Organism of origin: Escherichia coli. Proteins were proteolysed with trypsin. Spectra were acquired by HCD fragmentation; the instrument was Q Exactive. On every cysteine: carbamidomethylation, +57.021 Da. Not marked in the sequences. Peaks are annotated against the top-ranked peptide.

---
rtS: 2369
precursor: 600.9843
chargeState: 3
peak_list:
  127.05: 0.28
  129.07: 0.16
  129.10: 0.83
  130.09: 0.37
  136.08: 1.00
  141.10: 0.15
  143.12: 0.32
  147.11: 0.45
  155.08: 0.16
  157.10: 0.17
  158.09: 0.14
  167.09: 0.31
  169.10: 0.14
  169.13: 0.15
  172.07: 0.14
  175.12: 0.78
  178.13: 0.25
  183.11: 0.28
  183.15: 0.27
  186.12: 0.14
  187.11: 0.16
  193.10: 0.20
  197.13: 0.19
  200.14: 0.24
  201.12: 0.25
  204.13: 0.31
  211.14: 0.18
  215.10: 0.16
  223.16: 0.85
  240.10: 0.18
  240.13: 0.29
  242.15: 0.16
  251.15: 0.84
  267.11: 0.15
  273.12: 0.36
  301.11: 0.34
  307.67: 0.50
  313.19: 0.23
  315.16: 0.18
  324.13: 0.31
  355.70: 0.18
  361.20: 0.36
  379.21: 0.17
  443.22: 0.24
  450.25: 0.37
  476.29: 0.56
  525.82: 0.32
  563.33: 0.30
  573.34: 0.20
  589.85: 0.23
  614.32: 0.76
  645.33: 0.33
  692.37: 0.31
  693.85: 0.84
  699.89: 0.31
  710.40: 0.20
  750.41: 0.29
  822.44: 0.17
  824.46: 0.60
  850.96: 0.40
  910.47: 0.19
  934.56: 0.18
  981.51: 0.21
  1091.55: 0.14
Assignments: 147.11 y1 +K, 204.13 y2 +G, 573.34 y5 +LQQ, 710.40 y6 +H, 355.70 y6^2+, 910.47 y8 +AE, 981.51 y9 +A, 251.15 b2 +HL, 379.21 b3 +Q, 450.25 b4 +A, 563.33 b5 +L, 692.37 b6 +E, 1091.55 b10, 129.10 y1-18, 130.09 y1-17, 186.12 y2-18, 187.11 y2-17, 315.16 y3-17, 443.22 y4-17, 361.20 b3-18, 223.16 a2, 313.19 internal LQA
Best hit: HLQALEQAAEHLQQGK (confidence 99%)
Theoretical neutral mass: 1799.9278 Da | Share of listed intensity explained: 35% | Protein match: tRNA modification GTPase MnmE (mnmE, Q8XB41) | Protein positions: 392-407 | Taxon: Escherichia coli | Neutral mass: 1799.931 Da | Order not shown by the fragments: H1-L2, A9-E10, L12-Q14